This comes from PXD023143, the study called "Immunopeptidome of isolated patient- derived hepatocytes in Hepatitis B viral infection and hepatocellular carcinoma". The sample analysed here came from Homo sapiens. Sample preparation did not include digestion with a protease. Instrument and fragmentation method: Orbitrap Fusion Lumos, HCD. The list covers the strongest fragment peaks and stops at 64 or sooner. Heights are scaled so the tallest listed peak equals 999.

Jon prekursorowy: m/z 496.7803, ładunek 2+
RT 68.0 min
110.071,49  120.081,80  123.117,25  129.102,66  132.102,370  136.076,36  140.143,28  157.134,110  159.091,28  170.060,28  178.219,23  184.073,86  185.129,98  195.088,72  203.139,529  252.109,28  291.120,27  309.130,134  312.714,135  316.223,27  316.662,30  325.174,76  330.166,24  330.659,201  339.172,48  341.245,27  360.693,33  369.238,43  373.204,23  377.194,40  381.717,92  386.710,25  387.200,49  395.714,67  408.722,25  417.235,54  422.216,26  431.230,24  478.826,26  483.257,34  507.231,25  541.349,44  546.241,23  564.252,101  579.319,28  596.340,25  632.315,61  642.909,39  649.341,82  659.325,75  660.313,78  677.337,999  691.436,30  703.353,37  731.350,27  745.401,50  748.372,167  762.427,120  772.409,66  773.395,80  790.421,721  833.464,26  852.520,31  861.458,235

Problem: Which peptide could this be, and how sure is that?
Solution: GHNPTGLLAL
Posterior probability: 99%
Alternatives: -

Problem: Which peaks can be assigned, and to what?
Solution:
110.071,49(immonium H)  120.081,80(unassigned)  123.117,25(unassigned)  129.102,66(unassigned)  132.102,370(y1)  136.076,36(unassigned)  140.143,28(unassigned)  157.134,110(unassigned)  159.091,28(unassigned)  170.060,28(unassigned)  178.219,23(unassigned)  184.073,86(unassigned)  185.129,98(y2-H2O)  195.088,72(b2)  203.139,529(y2)  252.109,28(int(HN))  291.120,27(b3-H2O)  309.130,134(b3)  312.714,135(unassigned)  316.223,27(y3)  316.662,30(unassigned)  325.174,76(unassigned)  330.166,24(b7-H2O(2+))  330.659,201(b7-NH3(2+))  339.172,48(b7(2+))  341.245,27(unassigned)  360.693,33(unassigned)  369.238,43(unassigned)  373.204,23(unassigned)  377.194,40(unassigned)  381.717,92(unassigned)  386.710,25(b8-H2O(2+))  387.200,49(b8-NH3(2+))  395.714,67(b8(2+))  408.722,25(unassigned)  417.235,54(unassigned)  422.216,26(unassigned)  431.230,24(b9(2+))  478.826,26(unassigned)  483.257,34(unassigned)  507.231,25(b5)  541.349,44(unassigned)  546.241,23(b6-H2O)  564.252,101(b6)  579.319,28(unassigned)  596.340,25(unassigned)  632.315,61(unassigned)  642.909,39(unassigned)  649.341,82(a7)  659.325,75(b7-H2O)  660.313,78(b7-NH3)  677.337,999(b7)  691.436,30(unassigned)  703.353,37(unassigned)  731.350,27(unassigned)  745.401,50(unassigned)  748.372,167(unassigned)  762.427,120(a8)  772.409,66(b8-H2O)  773.395,80(b8-NH3)  790.421,721(b8)  833.464,26(a9)  852.520,31(unassigned)  861.458,235(b9)

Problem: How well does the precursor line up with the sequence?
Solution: We calculate m/z 496.7798, so the error is +1.0 ppm.